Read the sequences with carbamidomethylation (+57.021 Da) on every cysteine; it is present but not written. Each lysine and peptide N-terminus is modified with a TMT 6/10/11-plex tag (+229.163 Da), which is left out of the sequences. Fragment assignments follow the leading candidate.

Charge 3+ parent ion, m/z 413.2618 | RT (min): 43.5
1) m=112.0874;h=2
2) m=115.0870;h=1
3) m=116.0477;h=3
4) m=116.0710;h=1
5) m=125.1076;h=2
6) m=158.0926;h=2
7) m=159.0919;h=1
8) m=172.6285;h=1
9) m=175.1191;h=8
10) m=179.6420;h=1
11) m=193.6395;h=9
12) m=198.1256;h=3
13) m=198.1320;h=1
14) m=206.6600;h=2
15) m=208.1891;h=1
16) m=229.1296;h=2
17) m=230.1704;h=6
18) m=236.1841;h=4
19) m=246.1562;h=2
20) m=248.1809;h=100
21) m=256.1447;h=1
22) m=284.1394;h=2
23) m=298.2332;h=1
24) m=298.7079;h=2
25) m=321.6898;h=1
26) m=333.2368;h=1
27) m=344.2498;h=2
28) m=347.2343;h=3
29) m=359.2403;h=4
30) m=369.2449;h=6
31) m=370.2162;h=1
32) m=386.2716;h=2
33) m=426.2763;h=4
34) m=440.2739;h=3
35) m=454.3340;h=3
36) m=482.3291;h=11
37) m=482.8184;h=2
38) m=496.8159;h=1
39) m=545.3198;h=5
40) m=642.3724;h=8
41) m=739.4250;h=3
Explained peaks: imm. R-NH3 at 112.0874, y1-NH3 at 158.0926, imm. W at 159.0919, y1 at 175.1191, b1++ at 193.6395, y2-NH3 at 229.1296, tag ion at 230.1704, y2 at 246.1562, b3++ at 298.7079, y5++ at 321.6898, b4++ at 347.2343, y3 at 359.2403, y6++ at 370.2162, b1 at 386.2716, b5++ at 440.2739, b2-NH3 at 482.3291, b6++ at 496.8159, y4 at 545.3198, y5 at 642.3724, y6 at 739.4250
What it could be:
  RLPPWLAR	almost certain
PTMs: only the fixed ones | Elemental formula: C56[13C]4H97N16[15N]O11 | Bonds covered: 7 of 7 | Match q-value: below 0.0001 | Neutral mass: 1236.764 Da | Stretches of unproven order: none

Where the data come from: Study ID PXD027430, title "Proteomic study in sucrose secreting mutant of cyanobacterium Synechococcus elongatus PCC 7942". This one is from Synechococcus elongatus PCC 7942 = FACHB-805. Sample details: strain: PCC 7942. Protein digestion was performed with trypsin. MS used: Q Exactive HF.